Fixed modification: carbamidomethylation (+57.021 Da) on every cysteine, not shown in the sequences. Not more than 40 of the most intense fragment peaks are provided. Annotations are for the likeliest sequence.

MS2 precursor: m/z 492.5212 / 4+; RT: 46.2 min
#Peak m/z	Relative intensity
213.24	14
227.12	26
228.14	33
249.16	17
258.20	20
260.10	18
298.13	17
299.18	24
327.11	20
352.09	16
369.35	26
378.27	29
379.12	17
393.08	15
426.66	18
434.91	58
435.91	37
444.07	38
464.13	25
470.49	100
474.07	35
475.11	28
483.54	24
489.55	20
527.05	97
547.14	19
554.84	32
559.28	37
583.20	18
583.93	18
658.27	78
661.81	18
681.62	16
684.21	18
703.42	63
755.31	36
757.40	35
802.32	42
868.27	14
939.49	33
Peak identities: 547.14 [y5], 684.21 [y6 +H], 755.31 [y7 +A], 378.27 [y7^2], 868.27 [y8 +L], 434.91 [y8^2], 939.49 [y9 +A], 470.49 [y9^2], 583.20 [y11^2 +II], 260.10 [b2 +MK], 703.42 [b7], 352.09 [b7^2], 802.32 [b8 +V], 258.20 [y2-18], 527.05 [y10^2 or b16^3]
Top candidate: MKAEGADVIIALAHTGIEK
Certainty: almost certain, 99%
Mods: none
Calculated monoisotopic mass: 1966.0557 Da
Error: -0.0 ppm
Backbone bonds with an ion: 8 of 18
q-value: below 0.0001
Protein's organism: Bacillus subtilis
Neutral mass: 1966.056 Da
Order taken from the database: M1-K2, A3-D7, T15-K19

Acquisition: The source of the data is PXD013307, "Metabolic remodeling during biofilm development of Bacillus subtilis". Sampled organism(s): Bacillus subtilis subsp. subtilis NCIB 3610 = ATCC 6051 = DSM 10. Sample conditions: strain: NCIB 3610; material: pellicle biofilm cells; time: 28 h. Peptides were produced with trypsin as the protease. Which fragmentation method? HCD. MS2 resolution: low (0.5 m/z tolerance).